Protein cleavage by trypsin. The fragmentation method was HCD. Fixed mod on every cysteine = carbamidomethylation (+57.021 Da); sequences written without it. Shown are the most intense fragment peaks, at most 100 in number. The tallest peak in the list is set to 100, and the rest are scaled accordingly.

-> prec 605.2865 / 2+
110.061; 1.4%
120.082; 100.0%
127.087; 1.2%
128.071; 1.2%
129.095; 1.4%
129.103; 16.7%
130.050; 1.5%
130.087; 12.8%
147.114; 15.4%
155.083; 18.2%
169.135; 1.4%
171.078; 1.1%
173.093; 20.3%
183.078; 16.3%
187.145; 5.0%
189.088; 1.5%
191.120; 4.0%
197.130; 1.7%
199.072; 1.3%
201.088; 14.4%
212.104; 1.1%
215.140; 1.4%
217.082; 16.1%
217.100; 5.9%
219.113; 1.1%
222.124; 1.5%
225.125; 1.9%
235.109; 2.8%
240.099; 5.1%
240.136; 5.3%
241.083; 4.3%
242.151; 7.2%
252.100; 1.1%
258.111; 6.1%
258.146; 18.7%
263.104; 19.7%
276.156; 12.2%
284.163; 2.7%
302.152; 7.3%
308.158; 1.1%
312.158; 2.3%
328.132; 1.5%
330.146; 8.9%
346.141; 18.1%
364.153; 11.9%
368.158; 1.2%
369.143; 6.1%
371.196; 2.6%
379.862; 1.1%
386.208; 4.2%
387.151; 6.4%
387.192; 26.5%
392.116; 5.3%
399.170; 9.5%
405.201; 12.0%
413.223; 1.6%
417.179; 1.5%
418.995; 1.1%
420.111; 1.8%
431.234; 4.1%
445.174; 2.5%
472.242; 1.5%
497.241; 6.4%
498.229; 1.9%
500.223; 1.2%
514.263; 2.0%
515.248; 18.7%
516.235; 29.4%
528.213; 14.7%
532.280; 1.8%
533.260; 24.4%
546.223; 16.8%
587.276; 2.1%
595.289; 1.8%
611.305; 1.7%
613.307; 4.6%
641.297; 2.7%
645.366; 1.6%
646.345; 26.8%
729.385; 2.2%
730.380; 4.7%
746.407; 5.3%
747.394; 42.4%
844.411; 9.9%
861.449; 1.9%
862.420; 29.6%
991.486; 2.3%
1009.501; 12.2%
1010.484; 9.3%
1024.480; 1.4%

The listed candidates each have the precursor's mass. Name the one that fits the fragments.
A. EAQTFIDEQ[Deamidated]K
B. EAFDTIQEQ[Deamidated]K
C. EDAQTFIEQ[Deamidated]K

It is B, EAFDTIQEQ[Deamidated]K. Per candidate, the matched b and y ions number 5 for A, 8 for B and 3 for C.

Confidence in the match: 0.99
Peak identities: y1 147.114; y2 276.156; y3 405.201; y4 533.260; y5 646.345; y6 747.394; y7 862.420; b2 201.088; y1-H2O 129.103; y1-NH3 130.087; y2-H2O 258.146; y3-H2O 387.192; y4-H2O 515.248; y4-NH3 516.235; y6-H2O 729.385; y7-H2O 844.411; y8-H2O 991.486; b2-H2O 183.078; b3-H2O 330.146; b4-H2O 445.174; b5-H2O 546.223; a2 173.093; int(TI-CO) 187.145; int(DT-CO) 189.088; int(AF-CO) 191.120; int(TI-H2O) 197.130; int(DT-H2O) 199.072; int(TI) 215.140; int(DT) 217.082; int(AF) 219.113; int(FD-CO) 235.109; int(QE-H2O) 240.099; int(IQ) 242.151; int(QE) 258.111; int(FD) 263.104; int(FDT-H2O) 346.141; int(FDT) 364.153; int(QEQ[Deamidated]-H2O) 369.143; int(IQE) 371.196; int(QEQ[Deamidated]) 387.151; int(TIQE) 472.242; F immonium 120.082